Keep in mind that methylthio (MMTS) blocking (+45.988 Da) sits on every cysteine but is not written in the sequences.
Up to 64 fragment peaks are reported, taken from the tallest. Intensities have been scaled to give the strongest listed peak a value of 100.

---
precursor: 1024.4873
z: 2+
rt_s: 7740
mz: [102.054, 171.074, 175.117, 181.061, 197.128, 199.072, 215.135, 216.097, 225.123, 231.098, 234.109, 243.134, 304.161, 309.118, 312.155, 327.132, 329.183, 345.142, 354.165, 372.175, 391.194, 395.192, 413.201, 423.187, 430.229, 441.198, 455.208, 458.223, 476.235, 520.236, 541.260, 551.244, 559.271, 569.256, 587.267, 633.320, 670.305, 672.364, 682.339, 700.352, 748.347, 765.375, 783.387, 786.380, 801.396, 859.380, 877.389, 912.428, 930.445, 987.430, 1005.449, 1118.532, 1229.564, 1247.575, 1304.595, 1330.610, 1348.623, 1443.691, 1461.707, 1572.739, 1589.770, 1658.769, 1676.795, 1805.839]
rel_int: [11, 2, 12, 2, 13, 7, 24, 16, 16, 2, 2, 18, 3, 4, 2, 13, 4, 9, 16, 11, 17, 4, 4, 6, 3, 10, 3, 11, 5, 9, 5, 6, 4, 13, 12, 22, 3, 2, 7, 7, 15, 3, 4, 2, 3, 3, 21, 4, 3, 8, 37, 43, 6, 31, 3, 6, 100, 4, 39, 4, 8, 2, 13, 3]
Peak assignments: 102.054 -> a1+ | 175.117 -> y1+ | 216.097 -> internal SQ | 225.123 -> b2-H2O+ | 231.098 -> internal TE | 243.134 -> b2+ | 304.161 -> y2+ | 327.132 -> internal ESQ-H2O | 329.183 -> internal SQI | 345.142 -> internal ESQ | 354.165 -> b3-H2O+ | 372.175 -> b3+ | 391.194 -> y3+ | 430.229 -> internal SQIT | 441.198 -> b4-H2O+ | 458.223 -> internal LESQ | 520.236 -> y4+ | 559.271 -> a5+ | 569.256 -> b5-H2O+ | 587.267 -> b5+ | 633.320 -> y5+ | 682.339 -> b6-H2O+ | 700.352 -> b6+ | 748.347 -> y6+ | 783.387 -> b7-H2O+ | 786.380 -> y13-H2O++ | 801.396 -> b7+ | 859.380 -> y7-H2O+ | 877.389 -> y7+ | 912.428 -> b8-H2O+ | 930.445 -> b8+ | 987.430 -> y8-H2O+ | 1005.449 -> y8+ | 1118.532 -> y9+ | 1229.564 -> y10-H2O+ | 1247.575 -> y10+ | 1330.610 -> y11-H2O+ | 1348.623 -> y11+ | 1443.691 -> y12-H2O+ | 1461.707 -> y12+ | 1572.739 -> y13-NH3+ | 1589.770 -> y13+ | 1676.795 -> y14+ | 1805.839 -> y15+
Matches:
1. ELESQITELQEDLESER [very high]
Mods: none | Monoisotopic mass: 2046.9593 Da | Explained intensity: 86% | Bonds covered: 15 of 16 | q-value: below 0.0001 | Organism: Gallus gallus | Observed mass: 2046.960 Da

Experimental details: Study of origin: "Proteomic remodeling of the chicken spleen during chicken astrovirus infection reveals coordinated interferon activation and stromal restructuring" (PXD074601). Organism: Gallus gallus. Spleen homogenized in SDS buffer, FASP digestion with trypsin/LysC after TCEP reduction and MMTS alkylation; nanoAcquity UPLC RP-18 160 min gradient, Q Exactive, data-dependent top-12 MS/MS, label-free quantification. Cleavage enzyme: trypsin. Measurements were performed with Q Exactive as the instrument.